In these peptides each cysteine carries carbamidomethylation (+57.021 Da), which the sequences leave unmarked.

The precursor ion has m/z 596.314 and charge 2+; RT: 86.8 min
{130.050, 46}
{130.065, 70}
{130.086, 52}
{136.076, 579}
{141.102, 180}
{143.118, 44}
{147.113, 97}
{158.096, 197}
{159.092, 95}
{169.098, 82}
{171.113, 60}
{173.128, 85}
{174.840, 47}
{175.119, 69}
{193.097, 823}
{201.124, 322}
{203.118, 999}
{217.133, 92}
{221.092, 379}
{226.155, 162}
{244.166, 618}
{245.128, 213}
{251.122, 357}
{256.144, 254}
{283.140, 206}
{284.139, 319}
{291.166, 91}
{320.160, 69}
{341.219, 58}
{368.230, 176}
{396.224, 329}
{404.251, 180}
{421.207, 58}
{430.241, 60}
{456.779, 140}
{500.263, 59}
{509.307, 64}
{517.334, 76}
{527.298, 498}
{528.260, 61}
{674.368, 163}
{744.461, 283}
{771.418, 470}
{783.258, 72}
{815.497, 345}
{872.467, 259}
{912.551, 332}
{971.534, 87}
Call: GYVTPFPWPK
P(correct): 99%
Modified residues: none
Molecular formula: C61H82N12O13
Monoisotopic mass: 1190.6124 Da
Share of listed intensity explained: 56%
Bonds covered: 8 of 9
Measured neutral mass: 1190.613 Da
Order not fixed by the main ion series: G1-Y2
Peaks accounted for: 193.097 (a2), 244.166 (y2), 136.076 (immonium Y), 527.298 (y4), 771.418 (y6), 221.092 (b2), 201.124 (internal VT), 284.139 (internal PW), 872.467 (y7), 256.144 (internal PW-CO), 245.128 (internal PF), 674.368 (y5), 226.155 (y2-H2O), 147.113 (y1), 159.092 (immonium W), 217.133 (internal PF-CO), 971.534 (y8), 173.128 (internal VT-CO), 320.160 (b3), 528.260 (internal PFPW), 430.241 (y3), 421.207 (b4), 130.086 (y1-NH3)
Apparently also in the isolation window: FMPANLILGSK (2+, m/z 595.83): 291.166 (y3), 404.251 (y4), 517.334 (y5), 744.461 (y7), 815.497 (y8), 912.551 (y9)

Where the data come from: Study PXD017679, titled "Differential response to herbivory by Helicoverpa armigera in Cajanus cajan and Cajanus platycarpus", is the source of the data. The sample was prepared from Cajanus cajan. Experimental condition: material: leaf. Proteins were digested with trypsin. Analysis was carried out on Q Exactive HF.